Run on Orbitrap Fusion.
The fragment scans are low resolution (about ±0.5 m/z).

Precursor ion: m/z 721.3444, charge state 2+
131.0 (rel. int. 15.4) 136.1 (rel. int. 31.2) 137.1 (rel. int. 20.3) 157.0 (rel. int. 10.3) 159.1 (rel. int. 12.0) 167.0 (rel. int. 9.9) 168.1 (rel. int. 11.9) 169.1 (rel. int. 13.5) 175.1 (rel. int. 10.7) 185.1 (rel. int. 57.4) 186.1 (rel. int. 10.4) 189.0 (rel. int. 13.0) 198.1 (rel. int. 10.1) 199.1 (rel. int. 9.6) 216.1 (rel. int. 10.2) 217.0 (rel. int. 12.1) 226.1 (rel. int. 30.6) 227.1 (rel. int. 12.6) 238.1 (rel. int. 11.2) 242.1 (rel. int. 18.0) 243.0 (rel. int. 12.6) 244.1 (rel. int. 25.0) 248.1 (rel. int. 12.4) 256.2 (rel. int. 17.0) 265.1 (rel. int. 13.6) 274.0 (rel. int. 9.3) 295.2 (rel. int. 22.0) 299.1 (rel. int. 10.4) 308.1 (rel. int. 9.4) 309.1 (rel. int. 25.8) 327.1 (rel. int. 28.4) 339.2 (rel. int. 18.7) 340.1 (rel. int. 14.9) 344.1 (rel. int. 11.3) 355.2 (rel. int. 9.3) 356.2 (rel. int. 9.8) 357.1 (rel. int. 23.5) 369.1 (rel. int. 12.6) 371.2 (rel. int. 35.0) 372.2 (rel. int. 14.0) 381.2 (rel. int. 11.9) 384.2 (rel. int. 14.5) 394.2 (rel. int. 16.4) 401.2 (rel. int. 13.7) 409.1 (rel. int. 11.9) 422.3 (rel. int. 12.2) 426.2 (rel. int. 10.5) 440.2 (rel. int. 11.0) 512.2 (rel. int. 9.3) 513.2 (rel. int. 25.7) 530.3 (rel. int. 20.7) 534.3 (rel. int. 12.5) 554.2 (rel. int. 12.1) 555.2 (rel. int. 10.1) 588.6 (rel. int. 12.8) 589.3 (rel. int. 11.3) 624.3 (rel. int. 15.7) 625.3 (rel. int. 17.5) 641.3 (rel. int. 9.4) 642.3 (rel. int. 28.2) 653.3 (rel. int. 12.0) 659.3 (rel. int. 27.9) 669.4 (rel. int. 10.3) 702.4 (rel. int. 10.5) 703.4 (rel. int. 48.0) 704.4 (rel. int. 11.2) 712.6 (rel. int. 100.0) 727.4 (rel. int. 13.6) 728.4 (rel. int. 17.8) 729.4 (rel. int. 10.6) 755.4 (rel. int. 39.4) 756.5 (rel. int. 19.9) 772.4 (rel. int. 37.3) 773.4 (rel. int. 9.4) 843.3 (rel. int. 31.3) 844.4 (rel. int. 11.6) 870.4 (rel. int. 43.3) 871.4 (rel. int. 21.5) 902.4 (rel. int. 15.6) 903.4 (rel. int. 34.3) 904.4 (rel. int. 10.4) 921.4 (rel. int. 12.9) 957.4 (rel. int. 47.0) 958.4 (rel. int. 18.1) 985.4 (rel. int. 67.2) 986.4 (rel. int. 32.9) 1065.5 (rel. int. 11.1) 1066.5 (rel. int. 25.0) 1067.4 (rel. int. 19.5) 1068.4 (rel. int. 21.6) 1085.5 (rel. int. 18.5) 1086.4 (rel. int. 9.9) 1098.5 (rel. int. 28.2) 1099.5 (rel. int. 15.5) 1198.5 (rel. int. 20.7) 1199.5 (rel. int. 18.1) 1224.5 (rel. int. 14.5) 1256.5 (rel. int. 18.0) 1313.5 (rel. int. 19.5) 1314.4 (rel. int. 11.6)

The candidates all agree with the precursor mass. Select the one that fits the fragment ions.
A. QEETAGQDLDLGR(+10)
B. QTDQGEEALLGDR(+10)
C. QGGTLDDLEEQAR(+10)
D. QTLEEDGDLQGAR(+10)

C, peptide QGGTLDDLEEQAR(+10).

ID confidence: confident
Assignments: y1-H2O at 167.0; b2-H2O or y1-NH3 at 168.1; b2-NH3 at 169.1; y1 at 185.1; b2 at 186.1; b3-NH3 at 226.1; b3 at 243.0; y2 at 256.2; b4-NH3 at 327.1; b4 at 344.1; y3 at 384.2; b5-NH3 at 440.2; y4 at 513.2; b6-H2O at 554.2; y5 at 642.3; parent-H2O++ at 712.6; y6 at 755.4; y6 iso1 at 756.5; y7 at 870.4; y7 iso1 at 871.4; y8 at 985.4; y8 iso1 at 986.4; y9 at 1098.5; y9 iso1 at 1099.5; y10 at 1199.5; y11 at 1256.5; y12 at 1313.5; y12 iso1 at 1314.4